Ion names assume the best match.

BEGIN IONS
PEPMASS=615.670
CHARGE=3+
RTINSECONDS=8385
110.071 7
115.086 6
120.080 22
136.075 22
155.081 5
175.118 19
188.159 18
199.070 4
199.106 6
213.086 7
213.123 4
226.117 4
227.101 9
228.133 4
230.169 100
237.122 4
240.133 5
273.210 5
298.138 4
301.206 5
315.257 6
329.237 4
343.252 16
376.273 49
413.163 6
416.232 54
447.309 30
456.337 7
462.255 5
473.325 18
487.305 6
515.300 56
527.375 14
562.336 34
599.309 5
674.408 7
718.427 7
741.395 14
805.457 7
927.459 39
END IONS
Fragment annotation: {"376.273": "y1 +K[TMT6plex]", "447.309": "y2 +A", "562.336": "y3 +D", "718.427": "y5 +GV", "805.457": "y6 +S", "301.206": "b1 +[TMT6plex]-A", "416.232": "b2 +D", "515.300": "b3 +V", "741.395": "b5 +PE", "927.459": "b7 +AD", "273.210": "a1", "487.305": "a3", "199.106": "PE-CO internal", "227.101": "PE internal", "298.138": "PEA internal", "413.163": "PEAD internal", "230.169": "cleaved tag"}
Candidate: [TMT6plex]-ADVPEADLSGVDAK[TMT6plex]
Posterior probability: 0.99
Molecular formula: C74[13C]8H135N17[15N]2O28
Calculated mass: 1843.9933 Da
Intensity explained: 67%
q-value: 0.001
Stretches of unproven order: P4-E5, A6-D7, G10-V11

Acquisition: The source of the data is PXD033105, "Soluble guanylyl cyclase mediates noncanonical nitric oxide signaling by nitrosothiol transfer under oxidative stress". The study's record names Mus musculus and Rattus norvegicus. Proteins digested with trypsin, TMT 10-plex labelled, pooled, high-pH RP fractionated; biotinylated (formerly S-nitrosated) peptides enriched by avidin affinity; nano-LC C18 on Orbitrap, data-dependent CID MS/MS. The peptides come from proteins digested with trypsin. Note that the instrument was Q Exactive HF.